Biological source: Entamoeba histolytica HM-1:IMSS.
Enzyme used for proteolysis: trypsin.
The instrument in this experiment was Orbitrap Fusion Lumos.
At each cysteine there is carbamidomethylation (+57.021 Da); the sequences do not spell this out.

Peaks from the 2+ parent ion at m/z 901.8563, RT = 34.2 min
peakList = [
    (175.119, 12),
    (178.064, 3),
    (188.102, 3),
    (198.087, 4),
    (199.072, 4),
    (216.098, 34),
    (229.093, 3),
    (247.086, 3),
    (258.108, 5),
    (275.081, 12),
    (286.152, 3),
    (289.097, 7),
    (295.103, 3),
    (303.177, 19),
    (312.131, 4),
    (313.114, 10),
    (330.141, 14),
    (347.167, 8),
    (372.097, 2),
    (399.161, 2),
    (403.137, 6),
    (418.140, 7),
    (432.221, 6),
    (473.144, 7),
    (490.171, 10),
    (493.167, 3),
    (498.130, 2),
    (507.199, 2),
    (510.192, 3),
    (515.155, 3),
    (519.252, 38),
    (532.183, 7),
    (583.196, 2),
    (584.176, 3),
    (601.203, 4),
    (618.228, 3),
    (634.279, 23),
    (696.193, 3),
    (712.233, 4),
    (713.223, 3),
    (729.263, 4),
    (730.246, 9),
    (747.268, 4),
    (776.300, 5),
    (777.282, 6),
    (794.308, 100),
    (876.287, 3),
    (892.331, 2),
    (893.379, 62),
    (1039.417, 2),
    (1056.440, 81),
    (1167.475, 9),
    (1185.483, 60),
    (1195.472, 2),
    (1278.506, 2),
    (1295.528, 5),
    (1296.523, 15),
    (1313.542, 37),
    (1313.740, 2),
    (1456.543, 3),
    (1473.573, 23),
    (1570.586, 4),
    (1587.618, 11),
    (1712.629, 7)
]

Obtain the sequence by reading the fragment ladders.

The neutral mass calculated from the precursor m/z 901.8563 and charge 2+ is 1801.698 Da.

y-ion series, C-terminus onward, starting at 19.018 (water plus a proton):
y1 175.119: +156.101 = R
y2 303.177: +128.058 = Q
y3 432.221: +129.044 = E
y4 519.252: +87.031 = S
y5 634.279: +115.027 = D
y6 794.308: +160.029 = C(+57.02)
y7 893.379: +99.071 = V
y8 1056.440: +163.061 = Y
y9 1185.483: +129.043 = E
y10 1313.542: +128.059 = Q
y11 1473.573: +160.031 = C(+57.02)
y12 1587.618: +114.045 = N
From the final y ion to the full peptide (MH+): 215.09 = a mass that would fit N + T, or Q + S

b series (read from the N-terminus; start 1.007, a proton):
b2 216.098: +215.091 = a mass that would fit N + T, or Q + S
b3 330.141: +114.043 = N
b4 490.171: +160.030 = C(+57.02)
b5 618.228: +128.057 = Q
b6 747.268: +129.040 = E

Together the steps give [215.091 Da]NCQEYVCDSEQR, with each open stretch written as its mass.

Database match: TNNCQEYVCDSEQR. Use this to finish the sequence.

215.091: TN, 215.091 by calculation
Whole peptide: calculated 1801.700 Da, measured 1801.698.

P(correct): 0.99
Annotation:
175.119: y1
188.102: a2
198.087: b2-H2O
199.072: b2-NH3
216.098: b2
229.093: internal NN
247.086: internal NC-CO
258.108: internal QE
275.081: internal NC
286.152: y2-NH3
289.097: internal CQ
303.177: y2
312.131: b3-H2O
313.114: b3-NH3
330.141: b3
403.137: internal NCQ
418.140: internal CQE
432.221: y3
473.144: b4-NH3
490.171: b4
519.252: y4
532.183: internal NCQE
601.203: b5-NH3
618.228: b5
634.279: y5
729.263: b6-H2O
730.246: b6-NH3
747.268: b6
776.300: y6-H2O
777.282: y6-NH3
794.308: y6
892.331: b7-H2O
893.379: y7
1039.417: y8-NH3
1056.440: y8
1167.475: y9-H2O
1185.483: y9
1295.528: y10-H2O
1296.523: y10-NH3
1313.542: y10
1456.543: y11-NH3
1473.573: y11
1570.586: y12-NH3
1587.618: y12